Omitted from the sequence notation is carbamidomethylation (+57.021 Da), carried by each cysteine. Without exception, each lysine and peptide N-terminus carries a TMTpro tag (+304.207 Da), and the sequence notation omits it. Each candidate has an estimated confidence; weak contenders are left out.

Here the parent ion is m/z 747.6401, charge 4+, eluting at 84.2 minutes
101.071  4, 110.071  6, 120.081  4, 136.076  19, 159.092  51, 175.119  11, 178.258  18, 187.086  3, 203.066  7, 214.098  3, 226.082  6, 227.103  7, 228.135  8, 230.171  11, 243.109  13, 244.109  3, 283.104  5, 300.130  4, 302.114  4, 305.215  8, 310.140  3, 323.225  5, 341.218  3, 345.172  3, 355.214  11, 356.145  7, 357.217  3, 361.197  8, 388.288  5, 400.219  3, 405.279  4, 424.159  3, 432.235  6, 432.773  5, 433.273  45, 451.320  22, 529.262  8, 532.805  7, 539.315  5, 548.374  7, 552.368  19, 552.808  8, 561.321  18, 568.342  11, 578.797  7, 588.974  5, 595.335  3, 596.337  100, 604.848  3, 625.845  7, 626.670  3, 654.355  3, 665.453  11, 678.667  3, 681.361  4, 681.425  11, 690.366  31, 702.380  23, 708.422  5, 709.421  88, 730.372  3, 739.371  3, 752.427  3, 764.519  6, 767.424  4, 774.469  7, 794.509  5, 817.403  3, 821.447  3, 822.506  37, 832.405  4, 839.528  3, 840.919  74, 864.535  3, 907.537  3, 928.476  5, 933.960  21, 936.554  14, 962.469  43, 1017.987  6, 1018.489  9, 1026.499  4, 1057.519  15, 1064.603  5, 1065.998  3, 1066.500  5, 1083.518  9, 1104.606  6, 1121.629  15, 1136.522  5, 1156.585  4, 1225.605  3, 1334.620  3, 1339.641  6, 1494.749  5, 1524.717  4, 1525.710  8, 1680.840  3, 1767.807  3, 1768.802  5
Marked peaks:
101.071: Imm-Q
136.076: Imm-Y
159.092: Imm-W
175.119: y1
228.135: int. LN
243.109: int. NQ
244.109: int. GW
300.130: int. NQG
302.114: int. WD
305.215: whole tag
341.218: int. LLN
361.197: y2
405.279: a1
432.235: y3
432.773: y4^2
433.273: b1
552.808: y6-17^2
561.321: y6^2
568.342: a2
596.337: b2
625.845: y7^2
681.361: y8-18^2
681.425: a3
690.366: y8^2
709.421: b3
739.371: y9-17^2
794.509: a4
822.506: b4
832.405: y10-17^2
840.919: y10^2
864.535: y4
933.960: y11^2
936.554: b5
962.469: y12^2
1017.987: y13-17^2
1018.489: y13-17^2 isotope
1026.499: y13^2
1064.603: b6
1083.518: y14^2
1104.606: b7-17
1121.629: b7
1494.749: y9
1680.840: y10
What it could be: {"QYLLNQGWWDEEQEKAWR": "99%"}
Chemical formula: C125[13C]14H201N31[15N]4O38
Calculated mass: 2986.5223 Da
Precursor error: +3.0 ppm
Share of listed intensity explained: 68%
Backbone bonds with an ion: 16 of 17
Protein: 2-oxoisovalerate dehydrogenase subunit alpha, mitochondrial (Bckdha, P50136)
Taxon: Mus musculus

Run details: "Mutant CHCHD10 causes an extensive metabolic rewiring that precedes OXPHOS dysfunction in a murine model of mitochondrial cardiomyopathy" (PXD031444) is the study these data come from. Organism(s): Mus musculus. The study asks how mutant CHCHD10 drives metabolic rewiring and the mitochondrial integrated stress response in the heart before bioenergetic failure. Heart tissue from CHCHD10 knock-in mutant mice and wild-type controls was profiled by proteomics. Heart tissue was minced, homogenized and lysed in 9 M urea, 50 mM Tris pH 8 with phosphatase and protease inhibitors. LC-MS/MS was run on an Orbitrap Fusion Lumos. Experimental condition: material: heart. Protease used: trypsin. The measurements used Orbitrap Fusion Lumos as the mass spectrometer and HCD for fragmentation.